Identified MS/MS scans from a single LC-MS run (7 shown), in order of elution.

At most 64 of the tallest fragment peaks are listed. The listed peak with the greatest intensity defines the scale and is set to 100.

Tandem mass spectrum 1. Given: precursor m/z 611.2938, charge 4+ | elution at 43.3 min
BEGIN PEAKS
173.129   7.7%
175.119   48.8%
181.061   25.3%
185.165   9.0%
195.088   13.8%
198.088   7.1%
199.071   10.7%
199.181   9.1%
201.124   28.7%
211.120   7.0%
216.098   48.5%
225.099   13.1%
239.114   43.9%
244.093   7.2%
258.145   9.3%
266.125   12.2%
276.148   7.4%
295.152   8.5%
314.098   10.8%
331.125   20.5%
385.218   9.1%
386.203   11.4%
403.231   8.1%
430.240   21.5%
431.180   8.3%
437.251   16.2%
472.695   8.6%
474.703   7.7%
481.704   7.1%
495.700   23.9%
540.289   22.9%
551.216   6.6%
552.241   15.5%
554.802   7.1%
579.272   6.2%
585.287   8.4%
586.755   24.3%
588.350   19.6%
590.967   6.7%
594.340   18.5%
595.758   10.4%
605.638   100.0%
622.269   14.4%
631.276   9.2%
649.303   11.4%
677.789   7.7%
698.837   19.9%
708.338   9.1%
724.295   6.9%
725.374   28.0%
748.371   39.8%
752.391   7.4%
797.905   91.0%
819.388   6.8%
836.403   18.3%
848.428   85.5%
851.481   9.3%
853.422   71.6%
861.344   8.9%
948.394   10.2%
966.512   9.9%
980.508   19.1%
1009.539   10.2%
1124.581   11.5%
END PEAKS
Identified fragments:
403.231	y3
540.289	y4
725.374	y6
853.422	y7
966.512	y8
1124.581	y10
752.391	y13++
216.098	b2
331.125	b3
258.145	y2-NH3
385.218	y3-H2O
386.203	y3-NH3
708.338	y6-NH3
836.403	y7-NH3
198.088	b2-H2O
199.071	b2-NH3
314.098	b3-NH3
Best candidate: SQDLDDHQHELSALQNAHQQK
Match probability: 0.90
Calculated mass: 2441.1320 Da; Explained intensity: 26%; Species: Mus musculus

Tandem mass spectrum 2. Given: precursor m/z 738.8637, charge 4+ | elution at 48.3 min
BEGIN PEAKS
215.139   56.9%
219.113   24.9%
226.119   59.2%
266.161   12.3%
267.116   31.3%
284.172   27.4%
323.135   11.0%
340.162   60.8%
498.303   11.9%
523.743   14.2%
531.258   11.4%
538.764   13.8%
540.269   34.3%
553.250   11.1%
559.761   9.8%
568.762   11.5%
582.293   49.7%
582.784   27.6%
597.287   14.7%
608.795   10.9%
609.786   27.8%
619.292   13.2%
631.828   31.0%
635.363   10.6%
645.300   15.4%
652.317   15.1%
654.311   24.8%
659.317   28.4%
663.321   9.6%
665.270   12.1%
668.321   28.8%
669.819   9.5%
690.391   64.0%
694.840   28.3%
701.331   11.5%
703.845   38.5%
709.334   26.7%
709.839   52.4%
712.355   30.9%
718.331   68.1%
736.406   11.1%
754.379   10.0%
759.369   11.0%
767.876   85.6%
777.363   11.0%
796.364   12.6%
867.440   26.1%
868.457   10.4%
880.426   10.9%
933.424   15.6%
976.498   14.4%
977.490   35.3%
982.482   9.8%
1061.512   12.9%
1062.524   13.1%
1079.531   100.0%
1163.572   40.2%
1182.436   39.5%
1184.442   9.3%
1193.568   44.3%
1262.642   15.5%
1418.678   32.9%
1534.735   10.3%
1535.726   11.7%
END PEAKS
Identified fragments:
284.172	y2
498.303	y4
635.363	y5
736.406	y6
867.440	y7
982.482	y8
1079.531	y9
540.269	y9++
1193.568	y10
597.287	y10++
1418.678	y12
709.839	y12++
652.317	b6
538.764	b10++
1163.572	b11
582.293	b11++
668.321	b13++
703.845	b14++
1534.735	b15
767.876	b15++
880.426	b17++
266.161	y2-H2O
1061.512	y9-H2O
531.258	y9-H2O++
701.331	y12-NH3++
608.795	b12-H2O++
659.317	b13-H2O++
694.840	b14-H2O++
759.369	b15-NH3++
215.139	int(TI)
226.119	int(QP)
340.162	int(PQN)
553.250	int(PGNFH)
1062.524	y9-H2O isotope
1535.726	b15 isotope
Best candidate: VPGNFHVSTHSATAQPQNPDMTHTIHK
Match probability: 0.99
Calculated mass: 2951.4097 Da; Explained intensity: 61%; Species: Mus musculus

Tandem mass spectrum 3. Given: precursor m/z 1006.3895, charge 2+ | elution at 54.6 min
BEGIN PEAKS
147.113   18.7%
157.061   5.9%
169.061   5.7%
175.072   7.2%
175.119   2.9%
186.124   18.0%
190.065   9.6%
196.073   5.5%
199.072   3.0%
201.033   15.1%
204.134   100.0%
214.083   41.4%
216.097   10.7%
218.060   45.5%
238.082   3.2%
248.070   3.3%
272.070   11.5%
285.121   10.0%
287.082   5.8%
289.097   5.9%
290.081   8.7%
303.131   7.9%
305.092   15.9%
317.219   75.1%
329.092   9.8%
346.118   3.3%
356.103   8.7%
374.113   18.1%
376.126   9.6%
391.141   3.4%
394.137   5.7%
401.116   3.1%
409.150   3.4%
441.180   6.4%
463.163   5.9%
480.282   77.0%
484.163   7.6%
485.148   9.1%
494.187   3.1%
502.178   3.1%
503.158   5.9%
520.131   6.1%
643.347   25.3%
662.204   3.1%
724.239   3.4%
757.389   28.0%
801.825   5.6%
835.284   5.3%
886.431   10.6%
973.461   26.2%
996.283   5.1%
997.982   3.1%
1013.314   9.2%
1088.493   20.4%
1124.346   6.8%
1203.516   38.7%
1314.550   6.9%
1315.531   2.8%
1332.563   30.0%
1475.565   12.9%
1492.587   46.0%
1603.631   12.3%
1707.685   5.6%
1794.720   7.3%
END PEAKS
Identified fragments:
147.113	y1
204.134	y2
317.219	y3
480.282	y4
643.347	y5
757.389	y6
886.431	y7
973.461	y8
1088.493	y9
1203.516	y10
1332.563	y11
1492.587	y12
1707.685	y14
1794.720	y15
218.060	b2
305.092	b3
186.124	y2-H2O
1314.550	y11-H2O
1315.531	y11-NH3
1475.565	y12-NH3
1603.631	y13-NH3
801.825	y13-H2O++
287.082	b3-H2O
374.113	b4-H2O
503.158	b5-NH3
662.204	b6-H2O
190.065	a2
157.061	int(SS-H2O)
175.072	int(SS)
216.097	int(SQ)
248.070	int(C[Carbamidomethyl]S)
272.070	int(C[Carbamidomethyl]E-H2O)
285.121	int(SSQ-H2O)
289.097	int(QC[Carbamidomethyl])
290.081	int(C[Carbamidomethyl]E)
303.131	int(SSQ)
376.126	int(SQC[Carbamidomethyl])
441.180	int(NYY)
463.163	int(C[Carbamidomethyl]SSQ)
494.187	int(SENY)
520.131	int(C[Carbamidomethyl]EDD)
Best candidate: GC[Carbamidomethyl]SSQC[Carbamidomethyl]EDDSENYYLGK
Match probability: 0.99
Calculated mass: 2010.7571 Da; Explained intensity: 82%; Species: Mus musculus

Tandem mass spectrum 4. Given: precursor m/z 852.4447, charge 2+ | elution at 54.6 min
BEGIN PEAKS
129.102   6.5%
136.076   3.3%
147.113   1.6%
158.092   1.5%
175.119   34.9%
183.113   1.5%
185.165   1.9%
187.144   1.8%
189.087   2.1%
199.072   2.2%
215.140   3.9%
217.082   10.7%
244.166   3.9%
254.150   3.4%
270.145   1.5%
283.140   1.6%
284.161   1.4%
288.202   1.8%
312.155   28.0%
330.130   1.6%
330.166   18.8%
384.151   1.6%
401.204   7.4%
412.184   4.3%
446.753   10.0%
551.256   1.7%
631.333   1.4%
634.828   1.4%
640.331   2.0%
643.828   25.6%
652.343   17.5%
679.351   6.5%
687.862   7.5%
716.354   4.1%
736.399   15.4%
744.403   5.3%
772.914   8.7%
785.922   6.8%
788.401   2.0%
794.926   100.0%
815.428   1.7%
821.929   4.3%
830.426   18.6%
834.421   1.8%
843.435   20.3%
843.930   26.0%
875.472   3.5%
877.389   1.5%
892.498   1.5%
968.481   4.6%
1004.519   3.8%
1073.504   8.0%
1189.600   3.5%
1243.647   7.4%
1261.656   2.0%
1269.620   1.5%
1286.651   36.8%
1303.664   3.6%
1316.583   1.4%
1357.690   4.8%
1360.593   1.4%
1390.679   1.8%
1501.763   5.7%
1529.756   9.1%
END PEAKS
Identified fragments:
175.119	y1
288.202	y2
736.399	y6
892.498	y7
446.753	y7++
1303.664	y11
652.343	y11++
687.862	y12++
744.403	y13++
794.926	y14++
217.082	b2
330.166	b3
401.204	b4
968.481	b9
1529.756	b14
158.092	y1-NH3
875.472	y7-NH3
1004.519	y8-NH3
1189.600	y10-NH3
1286.651	y11-NH3
643.828	y11-NH3++
1357.690	y12-NH3
679.351	y12-NH3++
785.922	y14-H2O++
199.072	b2-H2O
312.155	b3-H2O
189.087	a2
1501.763	a14
843.435	prec-H2O++
843.930	prec-NH3++
187.144	int(TL-CO)
215.140	int(TL)
283.140	int(PGQ)
412.184	int(PGQE)
136.076	imm. Y
Best candidate: DTLAPGQERPYSTIR
Match probability: 0.99
Calculated mass: 1702.8638 Da; Explained intensity: 82%; Species: Mus musculus

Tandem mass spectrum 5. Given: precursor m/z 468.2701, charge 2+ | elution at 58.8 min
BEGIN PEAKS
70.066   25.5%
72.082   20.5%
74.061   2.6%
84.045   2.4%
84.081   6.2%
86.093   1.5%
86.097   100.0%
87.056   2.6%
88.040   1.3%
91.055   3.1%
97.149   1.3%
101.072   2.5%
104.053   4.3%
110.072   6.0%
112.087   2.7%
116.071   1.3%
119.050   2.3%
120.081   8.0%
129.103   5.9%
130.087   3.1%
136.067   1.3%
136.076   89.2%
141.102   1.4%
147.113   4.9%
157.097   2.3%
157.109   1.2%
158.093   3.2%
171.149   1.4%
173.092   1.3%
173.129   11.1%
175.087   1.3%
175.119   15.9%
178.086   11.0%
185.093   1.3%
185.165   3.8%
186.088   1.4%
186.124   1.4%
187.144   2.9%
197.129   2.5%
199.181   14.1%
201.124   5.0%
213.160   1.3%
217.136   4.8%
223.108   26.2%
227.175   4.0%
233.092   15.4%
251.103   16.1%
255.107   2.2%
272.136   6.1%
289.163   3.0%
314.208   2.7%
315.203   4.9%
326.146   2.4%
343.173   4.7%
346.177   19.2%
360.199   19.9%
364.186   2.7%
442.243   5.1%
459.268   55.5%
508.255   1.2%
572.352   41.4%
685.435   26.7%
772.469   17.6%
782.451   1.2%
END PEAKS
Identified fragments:
175.119	y1
289.163	y2
360.199	y3
459.268	y4
572.352	y5
685.435	y6
772.469	y7
251.103	b2
364.186	b3
157.109	y1-H2O
158.093	y1-NH3
272.136	y2-NH3
343.173	y3-NH3
442.243	y4-NH3
233.092	b2-H2O
346.177	b3-H2O
223.108	a2
173.129	int(SL-CO)
185.165	int(IV-CO)
186.088	int(AN)
199.181	int(LI-CO)
201.124	int(SL)
213.160	int(IV)
227.175	int(LI)
314.208	int(SLI)
72.082	imm. V
86.097	imm. L/I
87.056	imm. N
112.087	imm. R-NH3
136.076	imm. Y
Best candidate: YSLIVANR
Match probability: 0.99
Calculated mass: 934.5236 Da; Explained intensity: 81%; Species: Mus musculus

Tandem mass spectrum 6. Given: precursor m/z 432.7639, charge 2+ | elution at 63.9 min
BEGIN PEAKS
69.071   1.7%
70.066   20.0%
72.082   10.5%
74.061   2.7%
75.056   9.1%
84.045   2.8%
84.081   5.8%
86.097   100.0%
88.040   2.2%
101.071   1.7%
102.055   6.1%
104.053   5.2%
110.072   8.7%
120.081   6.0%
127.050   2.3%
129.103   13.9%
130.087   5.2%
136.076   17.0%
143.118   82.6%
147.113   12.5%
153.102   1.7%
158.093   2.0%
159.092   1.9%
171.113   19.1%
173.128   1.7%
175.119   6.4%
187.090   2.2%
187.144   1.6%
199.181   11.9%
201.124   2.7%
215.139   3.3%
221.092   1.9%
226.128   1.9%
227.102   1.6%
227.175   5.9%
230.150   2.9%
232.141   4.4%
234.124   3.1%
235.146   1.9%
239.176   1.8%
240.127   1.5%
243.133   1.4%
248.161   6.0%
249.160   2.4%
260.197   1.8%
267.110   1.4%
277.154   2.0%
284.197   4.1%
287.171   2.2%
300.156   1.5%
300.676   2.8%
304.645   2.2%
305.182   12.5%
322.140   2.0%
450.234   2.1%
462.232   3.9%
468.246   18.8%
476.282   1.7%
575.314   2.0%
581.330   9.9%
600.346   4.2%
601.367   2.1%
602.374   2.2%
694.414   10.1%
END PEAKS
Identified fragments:
147.113	y1
248.161	y2
305.182	y3
468.246	y4
581.330	y5
694.414	y6
171.113	b2
284.197	b3
129.103	y1-H2O
130.087	y1-NH3
230.150	y2-H2O
287.171	y3-H2O
450.234	y4-H2O
153.102	b2-H2O
143.118	a2
199.181	int(IL-CO)
221.092	int(YG)
227.175	int(IL)
249.160	int(LY-CO)
277.154	int(LY)
322.140	int(YGT)
74.061	imm. T
84.081	imm. K-NH3
86.097	imm. L/I
136.076	imm. Y
Best candidate: GILLYGTK
Match probability: 0.99
Calculated mass: 863.5117 Da; Explained intensity: 72%; Species: Mus musculus

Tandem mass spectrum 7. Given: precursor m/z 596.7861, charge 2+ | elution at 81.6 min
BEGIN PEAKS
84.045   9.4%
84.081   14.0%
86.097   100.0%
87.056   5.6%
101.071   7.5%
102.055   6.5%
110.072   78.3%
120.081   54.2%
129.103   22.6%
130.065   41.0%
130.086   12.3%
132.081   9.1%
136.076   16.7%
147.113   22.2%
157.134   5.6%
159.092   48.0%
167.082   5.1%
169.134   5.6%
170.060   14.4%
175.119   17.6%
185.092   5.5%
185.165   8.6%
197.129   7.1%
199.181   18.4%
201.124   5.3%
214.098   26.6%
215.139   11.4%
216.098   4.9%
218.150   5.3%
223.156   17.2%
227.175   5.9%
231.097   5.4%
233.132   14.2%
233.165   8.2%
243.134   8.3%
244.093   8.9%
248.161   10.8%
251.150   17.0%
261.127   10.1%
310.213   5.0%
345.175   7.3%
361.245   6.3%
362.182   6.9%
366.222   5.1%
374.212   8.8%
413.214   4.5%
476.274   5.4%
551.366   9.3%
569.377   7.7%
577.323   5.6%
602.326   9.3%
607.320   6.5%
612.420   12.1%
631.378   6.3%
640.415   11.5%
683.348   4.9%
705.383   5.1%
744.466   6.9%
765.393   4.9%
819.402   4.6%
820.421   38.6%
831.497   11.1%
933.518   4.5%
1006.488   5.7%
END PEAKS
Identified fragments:
147.113	y1
248.161	y2
361.245	y3
476.274	y4
577.323	y5
705.383	y6
820.421	y7
1006.488	y8
129.103	y1-H2O
130.086	y1-NH3
345.175	a2
84.045	imm. Q-NH3
84.081	imm. K-NH3
86.097	imm. L/I
101.071	imm. Q
159.092	imm. W
Best candidate: WWDQTDLTK
Match probability: 0.99
Calculated mass: 1191.5560 Da; Explained intensity: 36%; Species: Mus musculus

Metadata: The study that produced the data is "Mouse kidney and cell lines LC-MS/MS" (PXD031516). This sample is of Mus musculus origin. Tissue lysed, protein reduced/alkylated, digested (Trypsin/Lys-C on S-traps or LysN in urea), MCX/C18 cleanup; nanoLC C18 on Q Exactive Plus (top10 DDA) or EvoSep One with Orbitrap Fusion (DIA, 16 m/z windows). Recorded for this sample: genotype: wild type. The protein sample was treated with trypsin for digestion. Fragmentation: HCD.